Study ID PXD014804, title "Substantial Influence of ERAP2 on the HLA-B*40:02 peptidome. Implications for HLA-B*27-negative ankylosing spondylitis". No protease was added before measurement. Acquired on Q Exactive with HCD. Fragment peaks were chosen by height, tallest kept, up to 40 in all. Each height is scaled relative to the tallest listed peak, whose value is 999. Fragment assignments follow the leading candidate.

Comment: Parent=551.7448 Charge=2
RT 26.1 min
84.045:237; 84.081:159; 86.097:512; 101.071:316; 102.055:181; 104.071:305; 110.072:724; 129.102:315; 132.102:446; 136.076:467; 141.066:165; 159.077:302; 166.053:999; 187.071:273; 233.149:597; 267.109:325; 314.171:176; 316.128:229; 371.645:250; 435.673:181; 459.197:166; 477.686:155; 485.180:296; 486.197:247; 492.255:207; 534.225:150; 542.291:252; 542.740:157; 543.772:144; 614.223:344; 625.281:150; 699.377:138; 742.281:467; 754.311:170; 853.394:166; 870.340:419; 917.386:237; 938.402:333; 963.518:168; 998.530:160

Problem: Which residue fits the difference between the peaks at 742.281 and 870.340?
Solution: Gap: 128.059 | Match: glutamine (Q) | Residue mass: 128.059

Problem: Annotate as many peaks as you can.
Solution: 132.102 y1 +I | 233.149 y2 +T | 267.109 b2 +HE | 485.180 b4 +AM(ox) | 614.223 b5 +E | 742.281 b6 +Q | 371.645 b6++ | 870.340 b7 +Q | 435.673 b7++ | 486.197 b8++ +T | 477.686 b8-NH3++ | 542.740 prec-H2O++ | 84.045 immonium E-H2O | 86.097 immonium L/I | 101.071 immonium Q | 102.055 immonium E | 110.072 immonium H

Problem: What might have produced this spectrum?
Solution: HEAM(ox)EQQTI
Assignment confidence: 99%
Other possibilities: none found

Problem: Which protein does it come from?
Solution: DNA helicase MCM9 (MCM9, Q9NXL9), residues 428 to 436 (other genes whose proteins hold it: 2).

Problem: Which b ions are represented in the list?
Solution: b2, b4, b5, b6, b7 and b8.